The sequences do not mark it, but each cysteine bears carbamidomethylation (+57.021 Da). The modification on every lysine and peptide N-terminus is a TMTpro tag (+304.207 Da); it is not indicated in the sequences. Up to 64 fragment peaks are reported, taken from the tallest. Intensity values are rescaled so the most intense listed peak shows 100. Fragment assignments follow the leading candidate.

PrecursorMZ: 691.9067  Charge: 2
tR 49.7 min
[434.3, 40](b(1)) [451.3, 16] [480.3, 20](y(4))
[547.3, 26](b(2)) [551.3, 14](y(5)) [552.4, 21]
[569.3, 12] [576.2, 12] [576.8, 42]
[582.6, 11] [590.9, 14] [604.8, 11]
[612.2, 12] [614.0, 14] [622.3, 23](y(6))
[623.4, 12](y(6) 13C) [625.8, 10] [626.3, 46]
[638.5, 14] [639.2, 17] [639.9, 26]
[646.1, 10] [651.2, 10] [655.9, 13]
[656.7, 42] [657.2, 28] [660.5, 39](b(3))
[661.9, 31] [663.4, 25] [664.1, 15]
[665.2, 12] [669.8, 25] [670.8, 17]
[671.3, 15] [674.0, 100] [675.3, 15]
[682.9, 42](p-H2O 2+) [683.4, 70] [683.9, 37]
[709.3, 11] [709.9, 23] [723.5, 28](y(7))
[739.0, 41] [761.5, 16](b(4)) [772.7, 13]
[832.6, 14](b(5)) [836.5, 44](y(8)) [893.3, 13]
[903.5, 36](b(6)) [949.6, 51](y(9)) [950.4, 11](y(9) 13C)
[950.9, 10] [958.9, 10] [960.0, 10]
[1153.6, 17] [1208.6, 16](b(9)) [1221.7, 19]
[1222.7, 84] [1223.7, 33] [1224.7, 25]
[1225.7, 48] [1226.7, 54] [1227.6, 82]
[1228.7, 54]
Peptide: EIITAAPHAR (99%)
Monoisotopic mass: 1381.8002 Da | Intensity explained: 25% | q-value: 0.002 | Source protein: Xylose isomerase domain protein TIM barrel (KY5_0819, A0A291Q2X0) | Species: Streptomyces formicae | Precursor neutral mass: 1381.799 Da | Order not shown by the fragments: P7-A9

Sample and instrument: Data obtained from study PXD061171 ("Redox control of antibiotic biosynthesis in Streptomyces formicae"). Origin (species): Streptomyces formicae. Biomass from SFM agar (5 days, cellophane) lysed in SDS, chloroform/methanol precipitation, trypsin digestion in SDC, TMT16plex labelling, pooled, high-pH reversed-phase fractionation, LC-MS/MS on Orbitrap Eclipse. The sample: material: whole-cell biomass; medium: SFM agar; time: 5 days growth. Peptides were generated by digestion with trypsin. Acquired on Orbitrap Eclipse with CID. Low-resolution MS/MS; allow 0.5 m/z on fragment masses.